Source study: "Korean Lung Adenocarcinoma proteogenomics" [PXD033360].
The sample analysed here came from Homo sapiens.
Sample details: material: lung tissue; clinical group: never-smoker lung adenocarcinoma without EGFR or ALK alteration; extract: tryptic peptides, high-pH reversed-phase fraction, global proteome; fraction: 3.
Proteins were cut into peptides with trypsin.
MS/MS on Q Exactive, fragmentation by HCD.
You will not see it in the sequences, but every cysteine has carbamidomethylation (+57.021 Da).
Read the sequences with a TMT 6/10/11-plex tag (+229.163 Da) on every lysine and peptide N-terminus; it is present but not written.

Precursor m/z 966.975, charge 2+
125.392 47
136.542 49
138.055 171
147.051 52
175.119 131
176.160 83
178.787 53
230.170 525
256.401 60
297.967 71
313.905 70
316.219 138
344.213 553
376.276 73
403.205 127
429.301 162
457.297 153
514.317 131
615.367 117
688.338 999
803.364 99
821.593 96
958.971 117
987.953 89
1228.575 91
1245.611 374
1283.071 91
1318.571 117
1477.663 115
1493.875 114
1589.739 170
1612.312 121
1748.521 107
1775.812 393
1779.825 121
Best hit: NLGTNQCLDVGENNR
Confidence: 99%
Molecular formula: C74[13C]4H130N25[15N]O29S
Calculated monoisotopic mass: 1931.9322 Da
Intensity explained: 65%
Backbone bonds with an ion: 8 of 14
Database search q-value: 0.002
From protein: Polypeptide N-acetylgalactosaminyltransferase 6 (GALNT6, Q8NCL4)
Protein's organism: Homo sapiens
Fragment ions: 688.338 is y6+, 344.213 is b1+, 230.170 is tag ion, 1245.611 is b9+, 1589.739 is y14+, 429.301 is a2+, 457.297 is b2+, 316.219 is a1+, 175.119 is y1+, 514.317 is b3+, 403.205 is y3+, 615.367 is b4+, 1318.571 is y11+, 803.364 is y7+, 1228.575 is b9-NH3+